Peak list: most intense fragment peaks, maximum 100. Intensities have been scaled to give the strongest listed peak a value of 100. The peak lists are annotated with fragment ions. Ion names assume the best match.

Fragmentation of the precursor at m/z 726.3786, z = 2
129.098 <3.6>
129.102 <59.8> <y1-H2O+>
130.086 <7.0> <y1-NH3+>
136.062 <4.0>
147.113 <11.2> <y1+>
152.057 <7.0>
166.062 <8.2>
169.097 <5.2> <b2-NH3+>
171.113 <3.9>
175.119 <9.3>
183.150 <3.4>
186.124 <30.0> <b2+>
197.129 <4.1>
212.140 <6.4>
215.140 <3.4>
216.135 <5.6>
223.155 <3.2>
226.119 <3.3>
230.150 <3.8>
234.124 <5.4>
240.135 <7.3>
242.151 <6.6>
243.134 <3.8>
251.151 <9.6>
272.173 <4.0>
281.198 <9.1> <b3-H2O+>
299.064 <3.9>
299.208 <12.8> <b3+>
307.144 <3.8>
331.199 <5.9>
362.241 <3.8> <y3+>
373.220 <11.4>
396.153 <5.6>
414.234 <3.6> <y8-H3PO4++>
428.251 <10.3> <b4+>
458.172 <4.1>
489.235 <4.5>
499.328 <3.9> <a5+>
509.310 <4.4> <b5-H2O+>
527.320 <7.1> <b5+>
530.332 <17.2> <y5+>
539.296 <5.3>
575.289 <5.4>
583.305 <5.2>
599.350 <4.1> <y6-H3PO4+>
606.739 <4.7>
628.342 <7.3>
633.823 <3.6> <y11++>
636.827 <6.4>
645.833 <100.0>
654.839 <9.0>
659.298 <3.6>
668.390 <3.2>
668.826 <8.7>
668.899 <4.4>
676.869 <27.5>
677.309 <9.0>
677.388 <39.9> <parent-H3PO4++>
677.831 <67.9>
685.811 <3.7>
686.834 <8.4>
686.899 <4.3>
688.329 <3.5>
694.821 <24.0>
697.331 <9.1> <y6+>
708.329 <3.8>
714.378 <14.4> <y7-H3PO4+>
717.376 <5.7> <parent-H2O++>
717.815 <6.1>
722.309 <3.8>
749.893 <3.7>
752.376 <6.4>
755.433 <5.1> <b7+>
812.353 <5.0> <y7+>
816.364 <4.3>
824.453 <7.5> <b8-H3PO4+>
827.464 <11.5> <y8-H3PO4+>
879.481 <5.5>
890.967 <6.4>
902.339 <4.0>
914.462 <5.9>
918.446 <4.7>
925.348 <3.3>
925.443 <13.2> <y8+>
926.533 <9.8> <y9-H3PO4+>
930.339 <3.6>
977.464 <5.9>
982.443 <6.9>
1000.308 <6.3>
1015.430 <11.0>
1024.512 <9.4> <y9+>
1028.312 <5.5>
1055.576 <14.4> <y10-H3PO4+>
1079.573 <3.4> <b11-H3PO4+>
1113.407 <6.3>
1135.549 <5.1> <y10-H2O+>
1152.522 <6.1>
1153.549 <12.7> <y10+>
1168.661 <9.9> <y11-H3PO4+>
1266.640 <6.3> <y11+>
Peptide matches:
#1 GKIEVLDS[Phospho]PASKK (0.99)
PTMs: phosphorylation on S8; Molecular formula: C60H107N16O23P; Theoretical neutral mass: 1450.7433 Da; Backbone bonds with an ion: 9 of 12; Order not fixed by the main ion series: G1-K2, P9-A10, S11-K12

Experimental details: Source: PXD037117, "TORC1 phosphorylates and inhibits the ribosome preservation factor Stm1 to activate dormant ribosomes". The study's record names Saccharomyces cerevisiae and Homo sapiens. Recorded for this sample: extract: phosphopeptides (Fe(III)-IMAC enrichment). MS/MS acquired on Orbitrap Fusion Lumos.